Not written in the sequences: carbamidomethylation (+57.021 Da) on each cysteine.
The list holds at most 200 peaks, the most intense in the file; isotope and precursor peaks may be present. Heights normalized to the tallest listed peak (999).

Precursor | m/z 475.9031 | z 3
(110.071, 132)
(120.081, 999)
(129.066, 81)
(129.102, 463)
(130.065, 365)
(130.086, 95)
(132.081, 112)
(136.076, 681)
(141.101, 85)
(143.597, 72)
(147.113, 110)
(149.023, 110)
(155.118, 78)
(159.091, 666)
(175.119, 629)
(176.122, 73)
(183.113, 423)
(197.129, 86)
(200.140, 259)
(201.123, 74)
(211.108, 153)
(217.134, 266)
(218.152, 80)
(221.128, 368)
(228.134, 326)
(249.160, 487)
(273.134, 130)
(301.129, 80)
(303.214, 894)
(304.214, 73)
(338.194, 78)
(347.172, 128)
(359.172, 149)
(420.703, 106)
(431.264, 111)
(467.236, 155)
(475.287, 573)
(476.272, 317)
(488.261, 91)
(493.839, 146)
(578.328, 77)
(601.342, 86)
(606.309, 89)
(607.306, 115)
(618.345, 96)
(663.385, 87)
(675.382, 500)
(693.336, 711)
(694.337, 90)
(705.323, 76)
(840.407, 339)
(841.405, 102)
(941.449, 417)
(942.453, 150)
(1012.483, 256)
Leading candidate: LNWATFSMGDKR (confidence 0.99)
Mods: none
Molecular formula: C63H96N18O18S
Monoisotopic mass: 1424.6871 Da
Error: +0.3 ppm
Bond coverage: 8 of 11
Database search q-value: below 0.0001
Source protein: RRM domain-containing protein (A0A3Q7G6V3)
Protein positions: 190-201
Protein's organism: Solanum lycopersicum
Neutral mass: 1424.687 Da
Residues whose order the peaks leave open: L1-N2, M8-D10
Annotated peaks:
ion	m/z
y1	175.12
y2	303.21
y5	606.31
y6	693.34
y6(2+)	347.17
y7	840.41
y7(2+)	420.70
y8	941.45
y9	1012.48
b2	228.13
y2-NH3(2+)	143.60
b2-NH3	211.11
b4-H2O	467.24
a2	200.14
internal NW-CO	273.13
internal NW	301.13
internal WAT	359.17
immonium F	120.08
immonium W	159.09
y1 M+1	176.12
y6 M+1	694.34
y7 M+1	841.41
y8 M+1	942.45

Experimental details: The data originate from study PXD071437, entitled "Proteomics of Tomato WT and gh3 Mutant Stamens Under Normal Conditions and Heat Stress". The sample is from Solanum lycopersicum. The sample was digested using trypsin. The mass spectrometer used for acquisition was Q Exactive.